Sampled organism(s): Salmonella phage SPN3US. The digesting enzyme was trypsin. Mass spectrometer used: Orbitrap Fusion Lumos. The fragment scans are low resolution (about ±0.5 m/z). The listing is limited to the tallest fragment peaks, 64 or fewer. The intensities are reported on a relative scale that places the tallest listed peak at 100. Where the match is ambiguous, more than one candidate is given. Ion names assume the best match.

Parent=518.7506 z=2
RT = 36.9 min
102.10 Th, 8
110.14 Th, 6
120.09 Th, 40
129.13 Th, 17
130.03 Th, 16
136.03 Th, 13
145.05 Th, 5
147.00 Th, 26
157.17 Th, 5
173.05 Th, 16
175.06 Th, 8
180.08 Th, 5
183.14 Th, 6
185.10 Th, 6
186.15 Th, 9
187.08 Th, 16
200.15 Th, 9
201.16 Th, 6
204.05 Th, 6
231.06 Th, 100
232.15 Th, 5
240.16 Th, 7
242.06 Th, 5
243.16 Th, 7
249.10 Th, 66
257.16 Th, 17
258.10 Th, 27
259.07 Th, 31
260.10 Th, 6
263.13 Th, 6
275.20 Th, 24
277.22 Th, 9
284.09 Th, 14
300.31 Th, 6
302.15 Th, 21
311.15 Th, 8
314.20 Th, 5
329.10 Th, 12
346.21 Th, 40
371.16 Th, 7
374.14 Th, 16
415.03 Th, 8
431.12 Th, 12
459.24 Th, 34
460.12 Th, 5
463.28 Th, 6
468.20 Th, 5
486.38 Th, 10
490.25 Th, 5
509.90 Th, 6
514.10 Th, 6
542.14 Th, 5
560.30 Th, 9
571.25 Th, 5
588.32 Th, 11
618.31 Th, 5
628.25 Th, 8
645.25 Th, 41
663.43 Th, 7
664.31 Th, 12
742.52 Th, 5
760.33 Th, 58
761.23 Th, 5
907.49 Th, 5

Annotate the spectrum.
ion	m/z
y1 +K	147.00
y2 +Q	275.20
y3 +A	346.21
y4 +L	459.24
y5 +E	588.32
y6 +G	645.25
y7 +D	760.33
y8 +F	907.49
b2 +EF	277.22
y1-H2O	129.13
y2-H2O	257.16
y2-NH3	258.10
y3-NH3	329.10
y5-NH3	571.25
y6-NH3	628.25
b2-H2O	259.07
b3-H2O	374.14
b4-H2O	431.12
b5-H2O	560.30
a1	102.10
a2	249.10
immonium F	120.09
y4+i	460.12
y7+i	761.23

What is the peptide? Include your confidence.
1. EFDGELAQK, almost certain, 99%

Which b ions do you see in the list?
b2.